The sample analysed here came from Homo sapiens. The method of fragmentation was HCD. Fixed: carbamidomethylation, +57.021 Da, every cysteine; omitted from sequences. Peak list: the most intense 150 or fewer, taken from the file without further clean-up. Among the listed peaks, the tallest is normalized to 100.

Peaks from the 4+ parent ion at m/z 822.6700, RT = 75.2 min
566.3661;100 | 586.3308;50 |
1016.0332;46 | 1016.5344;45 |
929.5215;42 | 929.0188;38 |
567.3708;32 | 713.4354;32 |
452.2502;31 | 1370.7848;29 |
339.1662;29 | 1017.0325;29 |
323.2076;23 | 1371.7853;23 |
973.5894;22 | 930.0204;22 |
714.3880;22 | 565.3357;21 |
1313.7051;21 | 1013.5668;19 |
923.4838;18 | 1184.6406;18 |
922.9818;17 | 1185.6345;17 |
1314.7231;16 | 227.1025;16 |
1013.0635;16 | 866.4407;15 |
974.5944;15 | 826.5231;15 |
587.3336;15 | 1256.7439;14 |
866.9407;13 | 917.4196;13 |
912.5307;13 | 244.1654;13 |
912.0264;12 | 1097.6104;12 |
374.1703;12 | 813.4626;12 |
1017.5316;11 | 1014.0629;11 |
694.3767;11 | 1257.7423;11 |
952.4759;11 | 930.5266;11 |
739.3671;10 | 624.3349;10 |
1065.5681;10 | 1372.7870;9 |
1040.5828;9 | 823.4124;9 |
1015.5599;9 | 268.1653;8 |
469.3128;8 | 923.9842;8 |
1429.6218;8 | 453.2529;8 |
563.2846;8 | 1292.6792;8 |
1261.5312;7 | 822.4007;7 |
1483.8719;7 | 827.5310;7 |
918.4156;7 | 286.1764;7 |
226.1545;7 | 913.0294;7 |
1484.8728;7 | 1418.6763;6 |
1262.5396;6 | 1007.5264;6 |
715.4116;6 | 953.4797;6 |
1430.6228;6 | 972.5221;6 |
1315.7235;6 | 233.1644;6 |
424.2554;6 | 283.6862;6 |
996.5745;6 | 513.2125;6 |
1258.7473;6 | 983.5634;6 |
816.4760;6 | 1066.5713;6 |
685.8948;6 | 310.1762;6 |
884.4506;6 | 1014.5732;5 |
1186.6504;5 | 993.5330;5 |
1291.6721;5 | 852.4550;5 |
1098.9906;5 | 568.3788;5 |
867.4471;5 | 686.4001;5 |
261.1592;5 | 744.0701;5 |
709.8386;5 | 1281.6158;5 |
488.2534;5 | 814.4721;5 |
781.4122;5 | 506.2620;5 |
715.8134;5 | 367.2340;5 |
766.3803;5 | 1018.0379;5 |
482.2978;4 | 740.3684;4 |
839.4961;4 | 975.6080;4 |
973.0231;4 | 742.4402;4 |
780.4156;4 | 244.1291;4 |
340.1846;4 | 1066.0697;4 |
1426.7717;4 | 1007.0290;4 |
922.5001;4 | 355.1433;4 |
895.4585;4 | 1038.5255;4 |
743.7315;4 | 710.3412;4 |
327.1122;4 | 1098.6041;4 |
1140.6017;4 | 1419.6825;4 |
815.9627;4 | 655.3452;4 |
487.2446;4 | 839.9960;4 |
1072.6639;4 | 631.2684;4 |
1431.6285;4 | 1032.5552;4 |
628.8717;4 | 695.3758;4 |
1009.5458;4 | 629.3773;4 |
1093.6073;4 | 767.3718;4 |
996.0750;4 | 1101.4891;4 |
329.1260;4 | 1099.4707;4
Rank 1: ESKYGPPCPSCPAPEFLGGPSVFLFPPKPK
Probability: 90%
Also possible: none
Mods: only the fixed ones
Chemical formula: C154H227N35O41S2
Explained intensity: 38%
From protein: Immunoglobulin heavy constant gamma 4 (IGHG4, P01861)
Position in protein: 99-128
Taxon: Homo sapiens
Identified fragments: y2-H2O 226.1545, y2 244.1654, y5²⁺ 283.6862, internal PPK 323.2076, internal CPA 329.1260, internal PPC 355.1433, internal PEF 374.1703, y4 469.3128, internal PSCPA 513.2125, y5 566.3661, y5 iso1 567.3708, y5 iso2 568.3788, y11²⁺ 628.8717, y11²⁺ iso1 629.3773, internal PAPEFL 655.3452, y13²⁺ 685.8948, y13²⁺ iso1 686.4001, y6 713.4354, y14²⁺ 742.4402, y15²⁺ 815.9627, y7 826.5231, y7 iso1 827.5310, y17²⁺ 929.0188, y17²⁺ iso1 929.5215, y17²⁺ iso2 930.0204, y17²⁺ iso3 930.5266, y8 973.5894, y8 iso1 974.5944, y19²⁺ 1013.0635, y19²⁺ iso1 1013.5668, y19²⁺ iso2 1014.0629, y19²⁺ iso3 1014.5732, y9 1072.6639, y11 1256.7439, y11 iso1 1257.7423, y11 iso2 1258.7473, y13 1370.7848, y13 iso1 1371.7853, y13 iso2 1372.7870, y14 1483.8719, y14 iso1 1484.8728